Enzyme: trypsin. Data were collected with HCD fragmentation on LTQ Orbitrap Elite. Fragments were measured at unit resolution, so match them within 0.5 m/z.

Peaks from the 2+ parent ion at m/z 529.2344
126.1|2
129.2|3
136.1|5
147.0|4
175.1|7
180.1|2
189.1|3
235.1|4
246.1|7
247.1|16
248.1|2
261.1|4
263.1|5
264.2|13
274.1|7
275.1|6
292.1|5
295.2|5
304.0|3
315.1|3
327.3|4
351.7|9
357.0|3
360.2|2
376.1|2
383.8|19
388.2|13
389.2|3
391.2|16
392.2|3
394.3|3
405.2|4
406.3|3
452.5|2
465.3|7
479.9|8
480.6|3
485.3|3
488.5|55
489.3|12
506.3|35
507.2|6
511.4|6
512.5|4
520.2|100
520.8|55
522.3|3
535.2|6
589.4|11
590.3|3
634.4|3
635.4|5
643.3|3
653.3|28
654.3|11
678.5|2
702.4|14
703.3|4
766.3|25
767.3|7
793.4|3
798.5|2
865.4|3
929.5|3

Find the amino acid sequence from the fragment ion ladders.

Converting the precursor at m/z 529.2344 (2+) to neutral mass gives 1056.454 Da.

For the y series, read from the C-terminus and start from water plus a proton (19.018):
y1 175.1: +156.1 = R
y3 391.2: +216.1 = possibly C + L/I, or D + T, or E + S (order not shown)
y4 506.3: +115.1 = D
y5 653.3: +147.0 = a mass that would fit F, or M(+15.99)
y6 766.3: +113.0 = L/I
y7 929.5: +163.2 = Y
Gap between the last y ion and the whole peptide (MH+): 128.0 = K/Q

With a proton (1.007) as the starting point, the b ladder from the N-terminus reads:
b2 292.1: +291.1 = possibly K/Q + Y (order not shown)
b3 405.2: +113.1 = L/I

What the steps support is (K/Q)YL<147.0>D<216.1>R; they leave the rest open. I and L are not distinguished.

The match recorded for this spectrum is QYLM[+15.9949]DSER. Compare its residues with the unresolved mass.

M[+15.9949] accounts for the 147.0 gap (calc. 147.035).
SE accounts for the 216.1 gap (calc. 216.075).
Total: 1056.455 Da calculated, 1056.454 Da from the precursor.

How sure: almost certain
Fragment ions: immonium Y 136.1 | y1 175.1 | a2 264.2 | b2-18 274.1 | b2 292.1 | y6^2 383.8 | b3-17 388.2 | b3-17+i 389.2 | y3 391.2 | y3+i 392.2 | b3 405.2 | y4 506.3 | y4+i 507.2 | p-18^2 520.2 | b4-17 535.2 | y5 653.3 | y5+i 654.3 | y6 766.3 | y6+i 767.3 | b7-18 865.4 | y7 929.5